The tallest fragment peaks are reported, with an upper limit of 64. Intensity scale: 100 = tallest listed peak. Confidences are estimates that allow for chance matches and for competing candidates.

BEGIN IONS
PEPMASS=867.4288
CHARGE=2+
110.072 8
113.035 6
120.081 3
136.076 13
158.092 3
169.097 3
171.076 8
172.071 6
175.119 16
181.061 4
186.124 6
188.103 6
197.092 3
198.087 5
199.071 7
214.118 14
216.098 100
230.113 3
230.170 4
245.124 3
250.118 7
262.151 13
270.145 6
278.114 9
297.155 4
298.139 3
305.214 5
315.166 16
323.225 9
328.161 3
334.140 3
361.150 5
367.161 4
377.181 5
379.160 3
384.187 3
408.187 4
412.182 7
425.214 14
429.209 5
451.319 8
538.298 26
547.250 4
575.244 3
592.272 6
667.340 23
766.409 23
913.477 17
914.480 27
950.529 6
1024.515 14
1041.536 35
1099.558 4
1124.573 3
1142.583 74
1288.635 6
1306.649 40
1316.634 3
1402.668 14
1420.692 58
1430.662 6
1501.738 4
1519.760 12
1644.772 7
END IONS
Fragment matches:
y1 175.12
y2 262.15
y3 425.21
y4 538.30
y5 667.34
y6 766.41
y7 913.48
y8 1041.54
y9 1142.58
b2 216.10
b3 315.17
b4 429.21
b5 592.27
y1-NH3 158.09
y2-NH3 245.12
y3-NH3 408.19
y8-NH3 1024.52
y9-H2O 1124.57
y11-NH3 1402.67
y12-NH3 1501.74
b2-H2O 198.09
b2-NH3 199.07
b3-H2O 297.16
b3-NH3 298.14
b4-NH3 412.18
b5-NH3 575.24
a2 188.10
internal NV-CO 186.12
internal NV 214.12
internal TQ 230.11
internal NY-CO 250.12
internal NY 278.11
internal NVN 328.16
internal NYT-H2O 361.15
internal VNY 377.18
internal NYT 379.16
imm(F) 120.08
imm(Y) 136.08
Candidates:
1. TNVNYTQFVELYSR (firm, 99%)
PTMs: none | Chemical formula: C78H116N20O25 | Mass error: +0.6 ppm | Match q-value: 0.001 | Protein match: Glutathione peroxidase (GPX4, A0A9F2R3F2) | Protein's organism: Python bivittatus | Precursor neutral mass: 1732.843 Da | Residues whose order the peaks leave open: T1-N2

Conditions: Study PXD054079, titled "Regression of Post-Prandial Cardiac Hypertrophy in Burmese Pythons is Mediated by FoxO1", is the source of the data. Sample species: Python bivittatus. Conditions of this sample: material: heart ventricle tissue; mixed: pooled feeding timepoints (TMT multiplex). Digestion enzyme: trypsin. Spectra from Q Exactive HF-X. The peak lists were processed by MaxQuant, which moves fragments of known charge to their 1+ m/z.